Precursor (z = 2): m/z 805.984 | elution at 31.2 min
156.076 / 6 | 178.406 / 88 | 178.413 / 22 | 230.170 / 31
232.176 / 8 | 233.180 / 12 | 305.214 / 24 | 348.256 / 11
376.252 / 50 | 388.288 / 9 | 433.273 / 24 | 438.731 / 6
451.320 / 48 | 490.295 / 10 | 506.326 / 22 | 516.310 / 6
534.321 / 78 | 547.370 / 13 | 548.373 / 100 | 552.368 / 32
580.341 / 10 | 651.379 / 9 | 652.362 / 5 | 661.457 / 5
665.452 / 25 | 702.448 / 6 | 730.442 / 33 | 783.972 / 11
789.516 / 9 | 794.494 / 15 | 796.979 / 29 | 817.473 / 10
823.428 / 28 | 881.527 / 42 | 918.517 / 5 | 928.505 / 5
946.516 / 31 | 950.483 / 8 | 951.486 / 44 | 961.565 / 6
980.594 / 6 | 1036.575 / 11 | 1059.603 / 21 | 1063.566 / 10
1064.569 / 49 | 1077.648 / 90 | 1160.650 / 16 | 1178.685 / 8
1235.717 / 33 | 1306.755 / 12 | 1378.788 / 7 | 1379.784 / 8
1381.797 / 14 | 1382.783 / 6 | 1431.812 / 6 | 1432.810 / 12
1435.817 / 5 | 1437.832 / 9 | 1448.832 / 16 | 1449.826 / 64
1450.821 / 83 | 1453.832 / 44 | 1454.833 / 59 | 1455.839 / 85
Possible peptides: {"[TMTpro]-AGTPVSELTK[TMTpro]": "99%"}
Calculated monoisotopic mass: 1609.9536 Da; Explained intensity: 42%; Cleavages seen: 9 of 9; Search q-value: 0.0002; Species: Homo sapiens; Precursor neutral mass: 1609.953 Da
Explained peaks:
156.076 / 6 = ? | 178.406 / 88 = ? | 178.413 / 22 = ? | 230.170 / 31 = ?
232.176 / 8 = ? | 233.180 / 12 = ? | 305.214 / 24 = intact tag | 348.256 / 11 = a1+
376.252 / 50 = b1+ | 388.288 / 9 = ? | 433.273 / 24 = b2+ | 438.731 / 6 = ?
451.320 / 48 = y1+ | 490.295 / 10 = ? | 506.326 / 22 = a3+ | 516.310 / 6 = b3-H2O+
534.321 / 78 = b3+ | 547.370 / 13 = ? | 548.373 / 100 = ? | 552.368 / 32 = y2+
580.341 / 10 = ? | 651.379 / 9 = ? | 652.362 / 5 = ? | 661.457 / 5 = ?
665.452 / 25 = y3+ | 702.448 / 6 = a5+ | 730.442 / 33 = b5+ | 783.972 / 11 = ?
789.516 / 9 = ? | 794.494 / 15 = y4+ | 796.979 / 29 = prec-H2O++ | 817.473 / 10 = b6+
823.428 / 28 = ? | 881.527 / 42 = y5+ | 918.517 / 5 = a7+ | 928.505 / 5 = b7-H2O+
946.516 / 31 = b7+ | 950.483 / 8 = ? | 951.486 / 44 = ? | 961.565 / 6 = ?
980.594 / 6 = y6+ | 1036.575 / 11 = ? | 1059.603 / 21 = b8+ | 1063.566 / 10 = ?
1064.569 / 49 = ? | 1077.648 / 90 = y7+ | 1160.650 / 16 = b9+ | 1178.685 / 8 = y8+
1235.717 / 33 = y9+ | 1306.755 / 12 = ? | 1378.788 / 7 = ? | 1379.784 / 8 = ?
1381.797 / 14 = ? | 1382.783 / 6 = ? | 1431.812 / 6 = ? | 1432.810 / 12 = ?
1435.817 / 5 = ? | 1437.832 / 9 = ? | 1448.832 / 16 = ? | 1449.826 / 64 = ?
1450.821 / 83 = ? | 1453.832 / 44 = ? | 1454.833 / 59 = ? | 1455.839 / 85 = ?

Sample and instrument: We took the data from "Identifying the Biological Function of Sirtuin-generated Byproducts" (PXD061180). organism=Homo sapiens. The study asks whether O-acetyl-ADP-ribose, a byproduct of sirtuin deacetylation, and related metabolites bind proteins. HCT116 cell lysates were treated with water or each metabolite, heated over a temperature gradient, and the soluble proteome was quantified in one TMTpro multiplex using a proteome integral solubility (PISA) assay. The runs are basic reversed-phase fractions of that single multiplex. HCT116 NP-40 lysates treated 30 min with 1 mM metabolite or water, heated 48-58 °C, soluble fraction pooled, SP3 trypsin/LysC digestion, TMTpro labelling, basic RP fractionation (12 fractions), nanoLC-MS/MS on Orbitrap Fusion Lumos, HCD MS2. Recorded for this sample: strain: HCT116; material: cell lysate; extract: soluble fraction after 48-58 °C heat gradient; multiplexed treatments: water control, O-acetyl-ADP-ribose, ADP-ribose, nicotinamide, NAD, AMP (1 mM each). Proteins were cut into peptides with trypsin. Instrument used: Orbitrap Fusion Lumos. Fragmentation used: HCD.